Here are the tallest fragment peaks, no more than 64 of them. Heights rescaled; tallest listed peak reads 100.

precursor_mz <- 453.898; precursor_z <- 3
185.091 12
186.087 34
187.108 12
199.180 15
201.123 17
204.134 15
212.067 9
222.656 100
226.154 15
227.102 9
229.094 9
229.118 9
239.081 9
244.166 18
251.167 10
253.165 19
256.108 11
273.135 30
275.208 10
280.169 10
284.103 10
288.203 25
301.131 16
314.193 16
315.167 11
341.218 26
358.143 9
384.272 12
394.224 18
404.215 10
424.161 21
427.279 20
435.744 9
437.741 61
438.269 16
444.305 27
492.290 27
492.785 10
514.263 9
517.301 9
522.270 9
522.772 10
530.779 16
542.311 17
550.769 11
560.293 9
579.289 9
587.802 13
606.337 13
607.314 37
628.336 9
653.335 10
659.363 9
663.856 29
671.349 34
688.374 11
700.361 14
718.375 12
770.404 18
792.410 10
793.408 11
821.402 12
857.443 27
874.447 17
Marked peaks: 444.31 y3; 222.66 y3^2; 280.17 y4^2; 688.37 y5; 394.22 y6^2; 437.74 y7^2; 530.78 y8^2; 587.80 y9^2; 186.09 b2; 314.19 y2-NH3; 427.28 y3-NH3; 671.35 y5-NH3; 857.44 y7-NH3; 522.27 y8-NH3^2; 579.29 y9-NH3^2; 187.11 int(SV); 201.12 int(VE-CO); 229.09 int(NN); 229.12 int(VE); 273.14 int(NW-CO); 301.13 int(NW); 514.26 int(EDIR); 522.77 y8-NH3^2 M+1
Proposed sequence: ANNWSVEDIRR [99%]
Mods: none
Share of listed intensity explained: 47%
Organism: Leishmania mexicana
Observed mass: 1358.672 Da
Stretches of unproven order: A1-N2, I9-R11

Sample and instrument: Sample from Leishmania mexicana MHOM/GT/2001/U1103. Digestion protease: trypsin. Peptides were fragmented with HCD and the spectra were recorded on Q Exactive.